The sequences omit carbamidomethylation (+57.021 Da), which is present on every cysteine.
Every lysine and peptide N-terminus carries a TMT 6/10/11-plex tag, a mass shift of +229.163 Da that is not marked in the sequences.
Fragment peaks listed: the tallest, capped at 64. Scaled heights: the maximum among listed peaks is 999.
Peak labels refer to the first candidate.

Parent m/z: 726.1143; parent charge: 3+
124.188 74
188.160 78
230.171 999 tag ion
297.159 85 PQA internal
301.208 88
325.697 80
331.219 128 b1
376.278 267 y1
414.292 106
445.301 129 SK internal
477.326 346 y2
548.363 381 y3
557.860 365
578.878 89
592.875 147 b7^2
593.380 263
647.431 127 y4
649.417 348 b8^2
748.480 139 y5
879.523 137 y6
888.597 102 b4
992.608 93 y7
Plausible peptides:
1) TISKPQALMTVATK (very strong, 99%)
Modifications: only the fixed ones | Share of listed intensity explained: 75% | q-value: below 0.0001 | Protein: Piwi-like protein 1 (piwil1, Q8UVX0) | Protein's organism: Danio rerio | Observed mass: 2175.321 Da | Order not shown by the fragments: I2-K4, P5-A7

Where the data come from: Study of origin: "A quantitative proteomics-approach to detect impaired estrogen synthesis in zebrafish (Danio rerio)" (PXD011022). Organism(s): Danio rerio. Sample conditions: material: testis; time: 21 days exposure. Digestion of the proteins employed trypsin. Spectra were acquired on Q Exactive.